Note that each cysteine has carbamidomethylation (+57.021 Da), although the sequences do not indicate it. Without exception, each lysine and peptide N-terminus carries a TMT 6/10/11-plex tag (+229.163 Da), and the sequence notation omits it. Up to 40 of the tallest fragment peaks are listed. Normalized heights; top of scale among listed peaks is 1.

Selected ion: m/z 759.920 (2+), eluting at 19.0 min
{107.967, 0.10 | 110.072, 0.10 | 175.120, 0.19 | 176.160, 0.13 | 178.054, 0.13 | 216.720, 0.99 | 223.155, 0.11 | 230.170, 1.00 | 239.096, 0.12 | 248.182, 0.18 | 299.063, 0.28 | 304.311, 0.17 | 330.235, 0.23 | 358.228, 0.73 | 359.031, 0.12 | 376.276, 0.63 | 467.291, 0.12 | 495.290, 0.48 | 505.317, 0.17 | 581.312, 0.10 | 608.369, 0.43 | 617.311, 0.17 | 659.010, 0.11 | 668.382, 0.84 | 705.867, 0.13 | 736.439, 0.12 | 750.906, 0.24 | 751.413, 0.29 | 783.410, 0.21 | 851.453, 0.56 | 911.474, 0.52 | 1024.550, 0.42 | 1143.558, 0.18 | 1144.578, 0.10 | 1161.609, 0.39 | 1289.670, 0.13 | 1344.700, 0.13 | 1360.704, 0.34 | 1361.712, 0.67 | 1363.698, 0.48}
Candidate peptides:
1. QHLQDYEK [99%]
Modified residues: only the fixed ones
Formula: C62[13C]8H109N15[15N]2O20
Calculated monoisotopic mass: 1517.8244 Da
Share of listed intensity explained: 63%
From protein: Protein phosphatase 1L (Ppm1l, A6J5N2)
Residues: 149-156
Taxon: Rattus norvegicus
Measured neutral mass: 1517.825 Da
Fragment assignments:
110.07	imm. H
230.17	whole tag
330.24	a1
358.23	b1
376.28	y1
467.29	a2
495.29	b2
505.32	y2
581.31	y7(2+)
608.37	b3
668.38	y3
736.44	b4
750.91	parent-H2O(2+)
751.41	parent-NH3(2+)
783.41	y4
851.45	b5
911.47	y5
1024.55	y6
1143.56	b7
1144.58	y7-NH3
1161.61	y7

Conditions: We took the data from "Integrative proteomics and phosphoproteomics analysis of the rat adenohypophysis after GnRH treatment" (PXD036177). The sample derives from Rattus norvegicus. Recorded for this sample: material: adenohypophysis; multiplexed conditions: negative control and GnRH (gonadorelin) treated. Enzymatic digestion was performed using trypsin. Measured on Q Exactive HF (HCD).